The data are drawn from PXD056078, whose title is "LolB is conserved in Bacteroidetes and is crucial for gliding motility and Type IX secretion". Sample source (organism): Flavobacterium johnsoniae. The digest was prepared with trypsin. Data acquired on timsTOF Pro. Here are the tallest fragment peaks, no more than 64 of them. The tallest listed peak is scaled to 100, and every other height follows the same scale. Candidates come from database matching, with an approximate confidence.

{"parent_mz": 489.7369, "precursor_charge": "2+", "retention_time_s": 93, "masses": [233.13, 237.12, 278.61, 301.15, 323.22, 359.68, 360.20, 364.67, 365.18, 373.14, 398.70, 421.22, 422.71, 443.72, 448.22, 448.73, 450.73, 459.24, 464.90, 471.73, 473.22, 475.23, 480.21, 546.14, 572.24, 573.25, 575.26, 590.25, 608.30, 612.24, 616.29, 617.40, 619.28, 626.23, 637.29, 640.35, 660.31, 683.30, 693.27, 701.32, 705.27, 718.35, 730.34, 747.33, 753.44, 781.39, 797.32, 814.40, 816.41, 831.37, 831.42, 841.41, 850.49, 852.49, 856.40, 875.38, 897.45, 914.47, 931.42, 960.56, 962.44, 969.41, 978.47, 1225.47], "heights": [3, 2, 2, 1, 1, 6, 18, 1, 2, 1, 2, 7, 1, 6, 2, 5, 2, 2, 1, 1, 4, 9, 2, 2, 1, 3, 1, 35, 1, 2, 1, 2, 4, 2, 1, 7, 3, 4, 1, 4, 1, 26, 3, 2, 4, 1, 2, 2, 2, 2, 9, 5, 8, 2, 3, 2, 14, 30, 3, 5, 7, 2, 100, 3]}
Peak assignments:
| m/z | ion |
|---|---|
| 360.20 | y(3) +QGR |
| 475.23 | y(4) +D |
| 590.25 | y(5) +D |
| 718.35 | y(6) +K |
| 359.68 | y(6)(2+) |
| 831.42 | y(7) +L |
| 619.28 | b(5) |
| 747.33 | b(6) +Q |
| 572.24 | y(5)-H2O |
| 701.32 | y(6)-NH3 |
| 814.40 | y(7)-NH3 |
| 978.47 | parent |
Top candidate: M(ox)LKDDQGR (very strong, 99%)
Modifications: oxidation on M1
Share of listed intensity explained: 55%
Bond coverage: 6 of 7
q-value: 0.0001
From protein: TonB-linked outer membrane protein, SusC/RagA family (SAMN05444388_10228, A0A1M5IBV6)
Residues: 811-818
Measured neutral mass: 977.459 Da
Order not fixed by the main ion series: G7-R8